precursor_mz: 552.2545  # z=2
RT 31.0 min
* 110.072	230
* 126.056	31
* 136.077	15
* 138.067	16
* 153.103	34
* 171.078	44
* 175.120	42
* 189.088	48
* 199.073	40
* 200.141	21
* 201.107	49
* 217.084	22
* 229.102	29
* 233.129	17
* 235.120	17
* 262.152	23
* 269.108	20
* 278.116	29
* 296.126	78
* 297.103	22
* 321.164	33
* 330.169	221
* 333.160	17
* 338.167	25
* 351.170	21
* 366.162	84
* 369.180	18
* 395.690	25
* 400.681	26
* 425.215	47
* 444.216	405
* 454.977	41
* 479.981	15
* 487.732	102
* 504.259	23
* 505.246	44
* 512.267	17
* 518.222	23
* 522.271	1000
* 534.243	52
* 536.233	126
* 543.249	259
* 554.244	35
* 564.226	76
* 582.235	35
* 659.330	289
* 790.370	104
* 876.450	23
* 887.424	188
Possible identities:
* ESPMHPYSR: 99%
Explained intensity: 85%
Backbone bonds with an ion: 8 of 8
From protein: ATP-dependent zinc metalloprotease YME1L1 (YME1L1, Q96TA2)
Protein positions: 449-457
Taxon: Homo sapiens
Order taken from the database: none
Interpreted peaks:
- 110.072: immonium H
- 136.077: immonium Y
- 175.120: y1
- 189.088: a2
- 199.073: b2-H2O
- 201.107: internal PM-CO
- 217.084: b2
- 229.102: internal PM
- 235.120: internal HP
- 262.152: y2
- 269.108: internal MH
- 296.126: b3-H2O
- 321.164: y5-H2O++
- 330.169: y5++
- 366.162: internal PMH
- 395.690: y6++
- 425.215: y3
- 444.216: y7++
- 487.732: y8++
- 504.259: y4-H2O
- 505.246: y4-NH3
- 522.271: y4
- 543.249: p-H2O++
- 554.244: a5
- 564.226: b5-H2O
- 582.235: b5
- 659.330: y5
- 790.370: y6
- 887.424: y7

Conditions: The biological source of the sample is Homo sapiens. Frag. method: HCD.